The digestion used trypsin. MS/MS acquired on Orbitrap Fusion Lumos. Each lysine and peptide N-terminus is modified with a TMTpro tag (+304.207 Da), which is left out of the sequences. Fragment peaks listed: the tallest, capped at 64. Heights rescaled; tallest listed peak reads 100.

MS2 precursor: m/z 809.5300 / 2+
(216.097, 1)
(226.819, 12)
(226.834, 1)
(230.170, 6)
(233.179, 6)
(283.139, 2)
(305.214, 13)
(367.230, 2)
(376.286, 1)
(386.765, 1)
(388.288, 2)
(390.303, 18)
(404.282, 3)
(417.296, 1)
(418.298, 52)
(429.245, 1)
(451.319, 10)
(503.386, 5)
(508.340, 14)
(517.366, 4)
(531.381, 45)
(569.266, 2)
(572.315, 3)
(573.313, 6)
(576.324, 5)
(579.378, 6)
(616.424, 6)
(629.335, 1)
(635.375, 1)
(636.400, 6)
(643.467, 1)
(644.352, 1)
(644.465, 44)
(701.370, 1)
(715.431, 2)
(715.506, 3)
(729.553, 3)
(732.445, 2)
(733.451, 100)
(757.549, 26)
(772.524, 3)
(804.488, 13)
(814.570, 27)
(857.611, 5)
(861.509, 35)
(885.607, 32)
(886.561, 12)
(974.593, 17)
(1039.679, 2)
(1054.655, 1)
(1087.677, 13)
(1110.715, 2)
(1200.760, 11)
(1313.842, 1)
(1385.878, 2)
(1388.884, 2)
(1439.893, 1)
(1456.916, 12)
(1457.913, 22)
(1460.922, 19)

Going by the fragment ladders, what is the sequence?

Precursor m/z 809.5300, charge 2+, neutral mass 1617.045 Da.

y ions: C-terminus first, starting mass water plus a proton (19.018):
y1 451.319: +432.301 = K(+304.21)
y2 508.340: +57.021 = G
y3 579.378: +71.038 = A
y4 636.400: +57.022 = G
y5 733.451: +97.051 = P
y6 804.488: +71.037 = A
y7 861.509: +57.021 = G
y8 974.593: +113.084 = L/I
y9 1087.677: +113.084 = L/I
y10 1200.760: +113.083 = L/I
MH+ minus the last y ion: 417.29 = L/I with the terminal +304.21

We read the b series from the N-terminus, starting from a proton (1.007):
b1 418.298: +417.291 = L/I with the terminal +304.21
b2 531.381: +113.083 = L/I
b3 644.465: +113.084 = L/I
b4 757.549: +113.084 = L/I
b5 814.570: +57.021 = G
b6 885.607: +71.037 = A
b8 1039.679: +154.072 = a mass that would fit G + P
b9 1110.715: +71.036 = A
Delta (MH+ - H2O - last b): 489.33 = a mass that would fit G + K(+304.21)

Spectrum assigned to IILLGAPGAGK (calc. 1617.047 Da). These steps cannot tell L from I.

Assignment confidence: high
Fragment ions:
- 283.139: int GAPG
- 305.214: whole tag
- 367.230: y5++
- 390.303: a1
- 418.298: b1
- 451.319: y1
- 503.386: a2
- 508.340: y2
- 531.381: b2
- 579.378: y3
- 636.400: y4
- 644.465: b3
- 729.553: a4
- 733.451: y5
- 757.549: b4
- 804.488: y6
- 814.570: b5
- 857.611: a6
- 861.509: y7
- 885.607: b6
- 974.593: y8
- 1039.679: b8
- 1087.677: y9
- 1110.715: b9
- 1200.760: y10